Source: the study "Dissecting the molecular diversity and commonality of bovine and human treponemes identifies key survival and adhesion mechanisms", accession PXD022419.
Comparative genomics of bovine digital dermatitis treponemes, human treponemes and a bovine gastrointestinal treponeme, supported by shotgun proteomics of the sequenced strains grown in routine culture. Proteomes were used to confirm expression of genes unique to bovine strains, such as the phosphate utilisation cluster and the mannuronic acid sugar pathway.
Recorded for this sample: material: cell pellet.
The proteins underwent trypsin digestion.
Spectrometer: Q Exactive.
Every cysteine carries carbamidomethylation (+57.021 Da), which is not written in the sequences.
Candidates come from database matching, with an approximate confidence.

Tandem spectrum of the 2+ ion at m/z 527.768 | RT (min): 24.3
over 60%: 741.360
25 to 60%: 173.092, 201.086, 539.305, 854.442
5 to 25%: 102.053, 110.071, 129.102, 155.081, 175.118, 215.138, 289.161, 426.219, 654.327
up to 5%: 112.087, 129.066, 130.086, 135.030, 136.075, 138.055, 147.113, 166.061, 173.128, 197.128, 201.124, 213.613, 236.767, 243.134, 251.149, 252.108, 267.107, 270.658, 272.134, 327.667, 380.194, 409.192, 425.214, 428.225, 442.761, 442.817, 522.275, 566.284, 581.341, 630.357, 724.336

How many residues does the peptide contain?
Number of residues: 9.

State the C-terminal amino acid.
Arginine, written R.

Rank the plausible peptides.
AEISDLHNR (0.99)

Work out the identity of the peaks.
102.053 (immonium E); 110.071 (immonium H); 112.087 (immonium R-NH3); 173.092 (a2); 173.128 (internal IS-CO); 175.118 (y1); 201.086 (b2); 201.124 (internal IS); 215.138 (internal EI-CO); 243.134 (internal EI); 251.149 (internal LH); 252.108 (internal HN); 272.134 (y2-NH3); 289.161 (y2); 327.667 (y5^2); 409.192 (y3-NH3); 426.219 (y3); 522.275 (y4-NH3); 539.305 (y4); 654.327 (y5); 724.336 (y6-NH3); 741.360 (y6); 854.442 (y7)

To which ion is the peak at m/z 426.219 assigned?
The identity of the m/z 426.219 peak is y3: the last 3 residues (HNR), charge 1+.

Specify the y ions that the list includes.
y1, y2, y3, y4, y5, y6 and y7.

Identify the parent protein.
ABC transporter domain-containing protein (HMPREF9195_02272, A0AA87NKU6, Treponema medium), residues 175 to 183.

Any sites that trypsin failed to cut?
No missed cleavages.